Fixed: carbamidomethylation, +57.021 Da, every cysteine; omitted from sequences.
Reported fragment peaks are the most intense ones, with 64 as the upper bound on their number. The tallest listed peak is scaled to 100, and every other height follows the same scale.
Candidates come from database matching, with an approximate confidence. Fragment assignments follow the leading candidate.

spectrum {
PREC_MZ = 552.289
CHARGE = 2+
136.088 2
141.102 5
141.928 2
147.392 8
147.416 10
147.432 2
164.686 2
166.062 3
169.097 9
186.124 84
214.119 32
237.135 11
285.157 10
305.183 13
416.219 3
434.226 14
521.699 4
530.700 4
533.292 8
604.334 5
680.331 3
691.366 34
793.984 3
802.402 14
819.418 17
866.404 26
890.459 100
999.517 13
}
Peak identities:
y(3): 305.183
y(4): 434.226
y(5): 533.292
y(6): 604.334
y(7): 691.366
y(8): 819.418
y(9): 890.459
b(2): 214.119
b(3): 285.157
y(4)-18: 416.219
y(8)-17: 802.402
a(2): 186.124
Proposed sequence: NVAQSAVETGK
Estimated probability: 0.99
Modifications: none
Theoretical neutral mass: 1102.5619 Da
Backbone bonds with an ion: 7 of 10
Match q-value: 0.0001
Protein match: Perilipin-4-like isoform X1 (LOC113502218, A0A7E5WFK9)
Location: 277-287
Protein's organism: Trichoplusia ni

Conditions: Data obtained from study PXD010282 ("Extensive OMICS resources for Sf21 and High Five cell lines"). Organisms in this study: Spodoptera frugiperda and Trichoplusia ni. Recorded for this sample: strain: High Five; material: cells; extract: tryptic peptides, high pH reversed-phase prefractionated; method: MaxQuant Andromeda peak list, HCD FTMS. Cleavage enzyme: trypsin. The software merged each recognised isotope cluster into one peak at charge 1.